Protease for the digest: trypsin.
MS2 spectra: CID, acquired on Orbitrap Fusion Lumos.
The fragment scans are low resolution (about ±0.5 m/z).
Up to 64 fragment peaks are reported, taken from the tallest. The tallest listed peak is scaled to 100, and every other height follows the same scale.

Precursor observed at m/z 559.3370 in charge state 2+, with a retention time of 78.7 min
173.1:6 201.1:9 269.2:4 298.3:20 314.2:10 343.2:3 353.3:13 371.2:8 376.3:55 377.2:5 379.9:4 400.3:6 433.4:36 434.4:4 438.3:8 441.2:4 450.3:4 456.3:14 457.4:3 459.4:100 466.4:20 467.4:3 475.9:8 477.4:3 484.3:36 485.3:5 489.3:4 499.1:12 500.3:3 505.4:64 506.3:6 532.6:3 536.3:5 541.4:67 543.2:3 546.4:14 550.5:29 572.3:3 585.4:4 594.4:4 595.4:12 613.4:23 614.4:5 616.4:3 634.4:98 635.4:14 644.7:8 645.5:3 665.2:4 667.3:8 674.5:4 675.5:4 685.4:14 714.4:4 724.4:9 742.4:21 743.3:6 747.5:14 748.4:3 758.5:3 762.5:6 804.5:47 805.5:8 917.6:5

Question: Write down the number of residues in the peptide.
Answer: Residue count: 8.

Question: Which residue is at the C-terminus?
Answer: K, that is, lysine.

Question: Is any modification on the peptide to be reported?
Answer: Yes. To report: a TMT 6/10/11-plex tag on K8.

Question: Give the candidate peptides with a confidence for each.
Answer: SLLGLEEK(tmt)
Certainty: 0.99

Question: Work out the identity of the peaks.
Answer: 173.1 = a_2, 201.1 = b_2, 314.2 = b_3, 343.2 = a_4, 353.3 = b_4-H2O, 371.2 = b_4, 376.3 = y_1, 377.2 = y_1 13C, 456.3 = a_5, 459.4 = y_6^2+, 466.4 = b_5-H2O, 467.4 = b_5-H2O 13C, 484.3 = b_5, 485.3 = b_5 13C, 505.4 = y_2, 506.3 = y_2 13C, 550.5 = precursor-H2O^2+, 585.4 = a_6, 595.4 = b_6-H2O, 613.4 = b_6, 614.4 = b_6 13C, 616.4 = y_3-H2O, 634.4 = y_3, 635.4 = y_3 13C, 714.4 = a_7, 724.4 = b_7-H2O, 742.4 = b_7, 743.3 = b_7 13C, 747.5 = y_4, 748.4 = y_4 13C, 804.5 = y_5, 805.5 = y_5 13C, 917.6 = y_6

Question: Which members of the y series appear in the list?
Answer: y1, y2, y3, y4, y5 and y6.